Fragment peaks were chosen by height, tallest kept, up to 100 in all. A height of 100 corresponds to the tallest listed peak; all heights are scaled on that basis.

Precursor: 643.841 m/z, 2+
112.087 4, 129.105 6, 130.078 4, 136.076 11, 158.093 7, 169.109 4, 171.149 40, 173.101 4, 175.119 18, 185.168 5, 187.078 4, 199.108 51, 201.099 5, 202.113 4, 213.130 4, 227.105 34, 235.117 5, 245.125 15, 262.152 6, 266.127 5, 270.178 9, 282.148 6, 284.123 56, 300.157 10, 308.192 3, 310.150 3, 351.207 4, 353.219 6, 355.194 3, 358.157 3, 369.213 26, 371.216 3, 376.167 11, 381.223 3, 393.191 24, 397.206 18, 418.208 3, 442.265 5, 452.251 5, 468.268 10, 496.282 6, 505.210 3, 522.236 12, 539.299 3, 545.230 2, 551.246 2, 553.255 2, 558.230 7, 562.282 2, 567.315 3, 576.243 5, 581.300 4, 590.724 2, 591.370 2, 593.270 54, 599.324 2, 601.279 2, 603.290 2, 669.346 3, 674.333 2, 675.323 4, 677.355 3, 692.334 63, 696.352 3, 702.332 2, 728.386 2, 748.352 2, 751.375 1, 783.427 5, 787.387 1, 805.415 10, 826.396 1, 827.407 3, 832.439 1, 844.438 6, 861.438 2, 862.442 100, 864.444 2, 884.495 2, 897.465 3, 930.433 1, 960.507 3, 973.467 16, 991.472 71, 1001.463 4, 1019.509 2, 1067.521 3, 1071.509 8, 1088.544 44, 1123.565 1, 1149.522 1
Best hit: VVPEGLVAEMSR
Match confidence: 0.99
Formula: C55H95N15O18S | Theoretical neutral mass: 1285.6700 Da | Bond coverage: 10 of 11 | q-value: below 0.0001
Assigned peaks: 862.44 -> y8; 991.47 -> y9; 692.33 -> y6; 284.12 -> int. PEG; 593.27 -> y5; 1088.54 -> y10; 171.15 -> a2; 393.19 -> y3; 397.21 -> int. PEGL; 175.12 -> y1; 973.47 -> y9-H2O; 245.13 -> y2-NH3; 522.24 -> y4; 376.17 -> y3-NH3; 805.42 -> y7; 300.16 -> int. EGL; 1071.51 -> y10-NH3; 158.09 -> y1-NH3; 262.15 -> y2; 844.44 -> y8-H2O; 576.24 -> y5-NH3; 112.09 -> immonium R-NH3; 675.32 -> y6-NH3; 505.21 -> y4-NH3; 567.32 -> int. PEGLVA; 674.33 -> y6-H2O

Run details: Sample species: Corynebacterium glutamicum ATCC 13032. The sample was digested using trypsin. Instrument used: TripleTOF 6600.